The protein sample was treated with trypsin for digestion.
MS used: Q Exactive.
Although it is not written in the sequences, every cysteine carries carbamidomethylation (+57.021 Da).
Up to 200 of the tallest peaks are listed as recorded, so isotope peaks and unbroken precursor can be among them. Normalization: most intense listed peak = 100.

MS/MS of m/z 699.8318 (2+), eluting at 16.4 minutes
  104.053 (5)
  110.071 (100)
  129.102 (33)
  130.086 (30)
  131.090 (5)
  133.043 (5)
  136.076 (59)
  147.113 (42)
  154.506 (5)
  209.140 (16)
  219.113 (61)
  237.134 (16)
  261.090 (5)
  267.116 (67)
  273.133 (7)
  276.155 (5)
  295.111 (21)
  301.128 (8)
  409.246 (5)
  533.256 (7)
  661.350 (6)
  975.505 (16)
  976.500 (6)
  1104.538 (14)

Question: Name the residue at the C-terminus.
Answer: Residue: lysine (K).

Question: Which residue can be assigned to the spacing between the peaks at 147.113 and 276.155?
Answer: The residue mass of glutamate (E) is 129.043, which matches the gap of 129.042.

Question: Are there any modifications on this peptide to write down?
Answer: No modification to report.

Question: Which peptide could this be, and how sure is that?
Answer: YMENSLKEQEK
Certainty: firm, 99%

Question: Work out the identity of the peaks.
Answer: 147.113 = y_1; 276.155 = y_2; 533.256 = y_4; 661.350 = y_5; 975.505 = y_8; 295.111 = b_2; 129.102 = y_1-18; 130.086 = y_1-17; 267.116 = a_2; 261.090 = ME internal; 104.053 = imm(M); 136.076 = imm(Y); 131.090 = y_1-17 iso1; 976.500 = y_8 iso1

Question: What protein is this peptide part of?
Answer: FKBP-type peptidyl-prolyl cis-trans isomerase FkpA (fkpA, P65765), residues 59 to 69.

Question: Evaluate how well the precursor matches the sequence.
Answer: Error in ppm: -0.5 (calculated m/z 699.8321).

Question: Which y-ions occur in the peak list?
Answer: y1, y2, y4, y5 and y8.